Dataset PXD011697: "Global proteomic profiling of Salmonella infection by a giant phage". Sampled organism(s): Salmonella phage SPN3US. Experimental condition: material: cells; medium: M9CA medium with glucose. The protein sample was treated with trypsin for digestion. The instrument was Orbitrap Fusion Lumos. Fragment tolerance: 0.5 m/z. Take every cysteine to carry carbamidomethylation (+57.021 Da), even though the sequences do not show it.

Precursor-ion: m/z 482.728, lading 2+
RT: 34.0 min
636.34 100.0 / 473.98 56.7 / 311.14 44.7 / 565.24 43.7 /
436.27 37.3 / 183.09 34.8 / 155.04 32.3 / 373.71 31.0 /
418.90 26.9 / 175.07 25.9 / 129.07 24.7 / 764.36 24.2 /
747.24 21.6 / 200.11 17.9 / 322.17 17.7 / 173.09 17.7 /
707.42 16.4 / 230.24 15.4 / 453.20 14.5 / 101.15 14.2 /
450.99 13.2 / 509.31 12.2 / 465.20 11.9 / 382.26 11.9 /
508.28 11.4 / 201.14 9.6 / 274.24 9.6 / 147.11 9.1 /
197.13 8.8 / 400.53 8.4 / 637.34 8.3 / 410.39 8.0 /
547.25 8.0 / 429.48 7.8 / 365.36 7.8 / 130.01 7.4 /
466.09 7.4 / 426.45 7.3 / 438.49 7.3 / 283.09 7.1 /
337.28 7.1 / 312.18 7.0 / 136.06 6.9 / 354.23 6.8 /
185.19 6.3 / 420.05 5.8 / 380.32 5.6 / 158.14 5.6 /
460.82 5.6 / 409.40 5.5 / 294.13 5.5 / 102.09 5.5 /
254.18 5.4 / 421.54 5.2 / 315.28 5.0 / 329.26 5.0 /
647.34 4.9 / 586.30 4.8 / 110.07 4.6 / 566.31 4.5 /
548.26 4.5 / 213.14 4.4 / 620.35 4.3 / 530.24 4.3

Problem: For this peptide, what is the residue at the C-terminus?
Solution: R, arginine.

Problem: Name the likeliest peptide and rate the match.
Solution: EAQAENFR
Chance of being right: 0.99

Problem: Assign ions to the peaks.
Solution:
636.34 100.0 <y5> / 473.98 56.7 <p-H2O++> / 311.14 44.7 <b3-H2O> / 565.24 43.7 <y4> /
436.27 37.3 <y3> / 183.09 34.8 <b2-H2O> / 155.04 32.3 <unknown> / 373.71 31.0 <y6-H2O++> /
418.90 26.9 <unknown> / 175.07 25.9 <y1> / 129.07 24.7 <unknown> / 764.36 24.2 <y6> /
747.24 21.6 <unknown> / 200.11 17.9 <unknown> / 322.17 17.7 <y2> / 173.09 17.7 <a2> /
707.42 16.4 <unknown> / 230.24 15.4 <unknown> / 453.20 14.5 <unknown> / 101.15 14.2 <unknown> /
450.99 13.2 <unknown> / 509.31 12.2 <unknown> / 465.20 11.9 <unknown> / 382.26 11.9 <unknown> /
508.28 11.4 <unknown> / 201.14 9.6 <unknown> / 274.24 9.6 <y4-H2O++> / 147.11 9.1 <unknown> /
197.13 8.8 <unknown> / 400.53 8.4 <unknown> / 637.34 8.3 <y5 M+1> / 410.39 8.0 <unknown> /
547.25 8.0 <y4-H2O> / 429.48 7.8 <unknown> / 365.36 7.8 <unknown> / 130.01 7.4 <unknown> /
466.09 7.4 <unknown> / 426.45 7.3 <unknown> / 438.49 7.3 <unknown> / 283.09 7.1 <y4++> /
337.28 7.1 <unknown> / 312.18 7.0 <unknown> / 136.06 6.9 <unknown> / 354.23 6.8 <unknown> /
185.19 6.3 <unknown> / 420.05 5.8 <unknown> / 380.32 5.6 <unknown> / 158.14 5.6 <y1-NH3> /
460.82 5.6 <unknown> / 409.40 5.5 <unknown> / 294.13 5.5 <unknown> / 102.09 5.5 <unknown> /
254.18 5.4 <unknown> / 421.54 5.2 <unknown> / 315.28 5.0 <unknown> / 329.26 5.0 <b3> /
647.34 4.9 <unknown> / 586.30 4.8 <unknown> / 110.07 4.6 <unknown> / 566.31 4.5 <y4 M+1> /
548.26 4.5 <unknown> / 213.14 4.4 <unknown> / 620.35 4.3 <unknown> / 530.24 4.3 <unknown>

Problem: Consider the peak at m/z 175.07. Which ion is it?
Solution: The m/z 175.07 peak is y1, meaning the last residue (R), charge 1+.